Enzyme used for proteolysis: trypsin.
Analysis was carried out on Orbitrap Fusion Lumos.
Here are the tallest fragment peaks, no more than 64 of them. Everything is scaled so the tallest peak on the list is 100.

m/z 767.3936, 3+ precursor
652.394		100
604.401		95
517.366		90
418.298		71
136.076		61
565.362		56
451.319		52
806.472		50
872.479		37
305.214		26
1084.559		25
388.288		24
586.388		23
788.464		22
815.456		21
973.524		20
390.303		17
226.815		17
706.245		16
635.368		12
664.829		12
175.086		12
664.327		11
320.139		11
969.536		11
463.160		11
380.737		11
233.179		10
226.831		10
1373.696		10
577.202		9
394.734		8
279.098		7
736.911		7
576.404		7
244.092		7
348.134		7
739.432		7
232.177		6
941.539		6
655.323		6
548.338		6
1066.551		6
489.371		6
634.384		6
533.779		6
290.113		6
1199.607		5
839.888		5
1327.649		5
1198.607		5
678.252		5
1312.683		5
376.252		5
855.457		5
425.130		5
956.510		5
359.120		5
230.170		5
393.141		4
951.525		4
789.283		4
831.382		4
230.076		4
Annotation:
* 451.319 = y1 +K[TMTpro]
* 565.362 = y2 +N
* 652.394 = y3 +S
* 815.456 = y4 +Y
* 872.479 = y5 +G
* 973.524 = y6 +T
* 418.298 = b1 +[TMTpro]-L
* 517.366 = b2 +V
* 604.401 = b3 +S
* 806.472 = b4 +W[Oxidation]
* 969.536 = b5 +Y
* 1084.559 = b6 +D
* 1198.607 = b7 +N
* 1327.649 = b8 +E
* 548.338 = y2-NH3
* 634.384 = y3-H2O
* 635.368 = y3-NH3
* 855.457 = y5-NH3
* 839.888 = y11-H2O++
* 586.388 = b3-H2O
* 788.464 = b4-H2O
* 951.525 = b5-H2O
* 1066.551 = b6-H2O
* 390.303 = a1
* 489.371 = a2
* 576.404 = a3
* 941.539 = a5
* 230.076 = int DN
* 244.092 = int NE
* 279.098 = int YD
* 290.113 = int SW[Oxidation]
* 359.120 = int DNE
* 393.141 = int YDN
* 136.076 = imm(Y)
* 305.214 = tag ion
* 1199.607 = b7 13C
Plausible peptides:
- [TMTpro]-LVSW[Oxidation]YDNETGYSNK[TMTpro], probable
Molecular formula: C91[13C]14H156N20[15N]4O33 | Calculated mass: 2299.1618 Da | Error: -1.2 ppm | Explained intensity: 78% | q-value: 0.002 | Precursor neutral mass: 2299.159 Da